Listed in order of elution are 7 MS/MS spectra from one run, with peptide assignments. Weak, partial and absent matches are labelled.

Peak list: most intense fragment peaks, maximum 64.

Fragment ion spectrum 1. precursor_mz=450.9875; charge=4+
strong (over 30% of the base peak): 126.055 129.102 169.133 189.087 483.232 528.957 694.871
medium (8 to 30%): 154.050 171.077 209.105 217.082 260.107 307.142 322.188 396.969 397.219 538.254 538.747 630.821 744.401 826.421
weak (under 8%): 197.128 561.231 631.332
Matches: {"SEPVKLRPHNQAHC[+57.0215]K": 0.90}
Precursor error: -0.2 ppm
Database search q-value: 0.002
Protein: DNA-binding transcriptional dual regulator (fnrA, Q88F34)
Location: 2-16
Peaks accounted for: a2 = 189.09 | y11++ = 694.87 | y13+++ = 528.96 | internal PV-CO = 169.13 | y1-H2O = 129.10 | y10++ = 630.82 | b2 = 217.08 | y13++++ = 396.97 | y12++ = 744.40 | y2 = 307.14 | y13++++ isotope = 397.22 | internal AH = 209.11 | internal PV = 197.13

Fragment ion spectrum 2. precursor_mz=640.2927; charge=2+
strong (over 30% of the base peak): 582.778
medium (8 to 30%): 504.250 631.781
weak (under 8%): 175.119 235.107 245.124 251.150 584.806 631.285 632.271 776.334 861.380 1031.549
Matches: {"DFRNNEGGQSR": 0.90}
Precursor error: +0.6 ppm
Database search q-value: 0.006
Protein: Basic-amino-acid specific porin OprD (oprD, Q88NK1)
Location: 50-60
Peaks accounted for: y10++ = 582.78 | precursor-NH3++ = 631.78 | y5 = 504.25 | y1 = 175.12 | y8 = 861.38 | precursor-H2O++ = 631.29 | b6 = 776.33 | a2 = 235.11 | y2-NH3 = 245.12

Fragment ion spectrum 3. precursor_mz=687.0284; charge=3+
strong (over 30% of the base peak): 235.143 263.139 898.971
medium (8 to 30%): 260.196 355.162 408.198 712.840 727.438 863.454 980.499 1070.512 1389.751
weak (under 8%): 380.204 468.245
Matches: {"VYAGAAHPHTAQQPQELKI": 0.90}
Precursor error: -0.6 ppm
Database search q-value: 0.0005
Protein: Large ribosomal subunit protein uL13 (rplM, Q88N97)
Location: 124-142
Peaks accounted for: a2 = 235.14 | y17++ = 898.97 | b2 = 263.14 | y16++ = 863.45 | y12 = 1389.75 | y18++ = 980.50 | y6 = 727.44 | y2 = 260.20 | internal PQE = 355.16 | internal PQEL = 468.25

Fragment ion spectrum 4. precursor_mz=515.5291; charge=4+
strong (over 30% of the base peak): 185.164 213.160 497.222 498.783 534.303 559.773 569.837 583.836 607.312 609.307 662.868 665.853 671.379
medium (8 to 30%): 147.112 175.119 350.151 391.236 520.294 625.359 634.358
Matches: {"NLVIRRDEAVTGQSEMLK": 0.90}
Precursor error: -0.9 ppm
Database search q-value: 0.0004
Protein: Small ribosomal subunit protein bS6 (rpsF, Q88DE8)
Location: 87-104
Peaks accounted for: b9++ = 534.30 | internal LV-CO = 185.16 | b10++ = 583.84 | y5 = 607.31 | internal LV = 213.16 | b12++ = 662.87 | b8++ = 498.78 | b11-H2O++ = 625.36 | b11++ = 634.36 | y3 = 391.24 | y1 = 147.11

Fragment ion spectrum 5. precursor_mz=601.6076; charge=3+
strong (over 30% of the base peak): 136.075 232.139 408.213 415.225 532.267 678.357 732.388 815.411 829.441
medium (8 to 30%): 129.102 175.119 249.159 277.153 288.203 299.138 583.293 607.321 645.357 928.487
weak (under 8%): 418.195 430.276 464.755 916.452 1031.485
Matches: {"SSDGVYYDSPSIDELR": 0.90}
Precursor error: +0.2 ppm
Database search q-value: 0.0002
Protein: Basic-amino-acid specific porin OprD (oprD, Q88NK1)
Location: 396-411
Peaks accounted for: Y immonium = 136.08 | y7 = 829.44 | y6 = 732.39 | y4 = 532.27 | y7++ = 415.23 | y5 = 645.36 | y1 = 175.12 | y2 = 288.20

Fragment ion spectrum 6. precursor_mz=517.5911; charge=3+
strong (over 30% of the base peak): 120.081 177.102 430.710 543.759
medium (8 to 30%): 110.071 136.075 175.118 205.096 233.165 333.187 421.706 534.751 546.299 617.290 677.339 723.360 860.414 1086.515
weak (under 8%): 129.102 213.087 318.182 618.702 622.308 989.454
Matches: {"GFLFPEHTYFHR": 0.99}
Precursor error: +3.1 ppm
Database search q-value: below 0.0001
Protein: Ribonuclease T (rnt, Q88NW8)
Location: 41-52
Peaks accounted for: F immonium = 120.08 | a2 = 177.10 | y8++ = 543.76 | y6++ = 430.71 | b2 = 205.10 | y9++ = 617.29 | y5 = 723.36 | y1 = 175.12 | Y immonium = 136.08 | y6-H2O++ = 421.71 | H immonium = 110.07 | y8-H2O++ = 534.75 | y8 = 1086.52 | y6 = 860.41 | b3 = 318.18 | y4 = 622.31 | y7 = 989.45

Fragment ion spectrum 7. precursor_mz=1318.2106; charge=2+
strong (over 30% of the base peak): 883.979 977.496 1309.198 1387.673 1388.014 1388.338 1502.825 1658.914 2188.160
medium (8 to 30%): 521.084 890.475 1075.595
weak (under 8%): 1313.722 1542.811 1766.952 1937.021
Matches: {"ETLKNLYDGVAIKDVNTALVMTAR": 0.30, "ETLKNLYDGVALKDVNTALVMTAR": 0.30}
The I/L forms fit the peaks equally well.
Peaks accounted for under the best match: precursor-H2O++ = 1309.20 | b8 = 977.50 | y10 = 1075.60 | y18 = 1937.02 | b14-H2O = 1542.81

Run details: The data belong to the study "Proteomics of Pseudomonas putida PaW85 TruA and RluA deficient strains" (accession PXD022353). The material is from Pseudomonas putida KT2440. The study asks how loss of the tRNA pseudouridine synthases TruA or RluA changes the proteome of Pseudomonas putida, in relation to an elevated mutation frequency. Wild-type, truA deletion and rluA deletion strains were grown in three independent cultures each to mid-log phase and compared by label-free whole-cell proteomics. Sample details: strain: PaW85 (KT2440 isogenic); material: whole cells; genotype: wild type; medium: M9 glucose + casamino acids; time: mid-log phase. The protein sample was treated with trypsin for digestion. Measurements were performed with LTQ Orbitrap XL as the instrument.